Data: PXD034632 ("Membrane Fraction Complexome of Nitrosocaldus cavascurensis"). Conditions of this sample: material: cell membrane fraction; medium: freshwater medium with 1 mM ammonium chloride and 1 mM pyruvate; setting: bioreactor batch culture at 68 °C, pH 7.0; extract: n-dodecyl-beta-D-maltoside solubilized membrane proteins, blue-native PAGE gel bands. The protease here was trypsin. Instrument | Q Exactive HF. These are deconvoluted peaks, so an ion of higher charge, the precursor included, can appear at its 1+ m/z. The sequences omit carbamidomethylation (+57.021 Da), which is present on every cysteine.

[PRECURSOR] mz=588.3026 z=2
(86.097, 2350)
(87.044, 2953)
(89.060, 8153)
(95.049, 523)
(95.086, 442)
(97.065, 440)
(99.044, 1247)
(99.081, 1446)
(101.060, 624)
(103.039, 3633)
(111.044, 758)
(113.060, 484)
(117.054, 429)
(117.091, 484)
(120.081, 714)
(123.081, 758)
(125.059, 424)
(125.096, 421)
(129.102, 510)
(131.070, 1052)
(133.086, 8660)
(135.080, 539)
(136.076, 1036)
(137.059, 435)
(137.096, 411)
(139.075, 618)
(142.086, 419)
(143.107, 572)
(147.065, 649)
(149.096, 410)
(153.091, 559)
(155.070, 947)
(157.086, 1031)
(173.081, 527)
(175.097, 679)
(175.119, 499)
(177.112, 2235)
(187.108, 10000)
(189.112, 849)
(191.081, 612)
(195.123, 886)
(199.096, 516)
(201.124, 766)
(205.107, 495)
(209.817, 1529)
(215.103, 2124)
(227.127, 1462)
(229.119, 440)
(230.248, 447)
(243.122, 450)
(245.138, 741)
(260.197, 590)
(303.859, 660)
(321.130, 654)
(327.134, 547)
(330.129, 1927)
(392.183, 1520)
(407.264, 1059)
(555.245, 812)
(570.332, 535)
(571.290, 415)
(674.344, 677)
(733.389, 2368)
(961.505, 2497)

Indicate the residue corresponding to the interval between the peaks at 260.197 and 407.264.
Spacing 147.067 -> phenylalanine (F), residue mass 147.068.

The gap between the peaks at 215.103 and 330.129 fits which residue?
Observed 115.026, residue mass 115.027, matched to aspartate (D).

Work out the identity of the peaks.
y2 +LK: 260.197
y3 +F: 407.264
y4 +Y: 570.332
y5 +Y: 733.389
y7 +DI: 961.505
b2 +DV: 215.103
b3 +D: 330.129
y1-18: 129.102
a2: 187.108
int DIY: 392.183
int DIYY: 555.245
L/I immonium: 86.097
F immonium: 120.081
Y immonium: 136.076

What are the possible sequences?
* DVDIYYFLK (confidence 99%)

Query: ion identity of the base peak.
m/z 187.108 = a2; the first 2 residues (DV), charge 1+, minus CO.

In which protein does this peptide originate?
Peptide/opine/nickel ABC uptake transporter, substrate-binding protein (NCAV_0776, A0A2K5AQR5), residues 733 to 741.

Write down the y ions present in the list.
y2, y3, y4, y5 and y7.